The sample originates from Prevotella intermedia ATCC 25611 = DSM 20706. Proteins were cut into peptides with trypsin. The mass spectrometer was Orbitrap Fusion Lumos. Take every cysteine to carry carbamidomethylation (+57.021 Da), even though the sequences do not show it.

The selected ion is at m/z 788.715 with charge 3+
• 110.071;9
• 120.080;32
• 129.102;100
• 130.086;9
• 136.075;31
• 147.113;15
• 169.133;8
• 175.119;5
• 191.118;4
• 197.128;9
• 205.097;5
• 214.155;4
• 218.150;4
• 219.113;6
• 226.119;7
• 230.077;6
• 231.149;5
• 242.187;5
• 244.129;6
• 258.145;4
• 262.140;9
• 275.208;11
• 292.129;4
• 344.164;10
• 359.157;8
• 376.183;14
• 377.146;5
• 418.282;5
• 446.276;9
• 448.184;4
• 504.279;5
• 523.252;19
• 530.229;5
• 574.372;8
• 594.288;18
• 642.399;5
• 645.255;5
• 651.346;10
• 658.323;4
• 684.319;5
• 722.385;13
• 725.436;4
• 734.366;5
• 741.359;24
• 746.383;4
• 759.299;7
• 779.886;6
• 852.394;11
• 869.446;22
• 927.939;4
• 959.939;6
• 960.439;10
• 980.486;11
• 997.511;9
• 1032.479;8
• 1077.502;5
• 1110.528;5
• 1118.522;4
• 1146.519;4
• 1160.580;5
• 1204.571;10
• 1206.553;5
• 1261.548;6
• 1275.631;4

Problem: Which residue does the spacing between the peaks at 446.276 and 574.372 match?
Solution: The observed gap, 128.096, agrees with the residue mass of lysine (K), 128.095.

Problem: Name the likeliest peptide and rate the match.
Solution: KFGIKPVM[Oxidation]GEDNYQFAFNDK (confidence 99%)

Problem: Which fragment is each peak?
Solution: 129.102 (y1-H2O), 120.080 (imm. F), 136.075 (imm. Y), 741.359 (y6), 523.252 (y4), 594.288 (y5), 147.113 (y1), 376.183 (y3), 852.394 (y7-NH3), 960.439 (y16^2 iso1), 344.164 (int. PVM[Oxidation]), 262.140 (y2), 130.086 (y1-NH3), 446.276 (b4), 574.372 (b5), 1032.479 (y8), 359.157 (y3-NH3), 244.129 (y2-H2O), 959.939 (y16^2), 1261.548 (y10), 377.146 (int. FND), 645.255 (int. PVM[Oxidation]GED), 418.282 (a4), 530.229 (int. PVM[Oxidation]GE), 1118.522 (y19^2), 658.323 (b12-NH3^2), 448.184 (int. AFND), 927.939 (y16-CH4SO^2), 1146.519 (y9)

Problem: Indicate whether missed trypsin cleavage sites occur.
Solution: Missed after K1; count 1.

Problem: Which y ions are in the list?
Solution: y1, y2, y3, y4, y5, y6, y8, y9, y10, y16 and y19.

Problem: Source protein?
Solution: Alkaline phosphatase family protein (CTI16_11080, A0AAJ3V8Y9), residues 331 to 350; the same sequence is also encoded elsewhere (other genes: 10).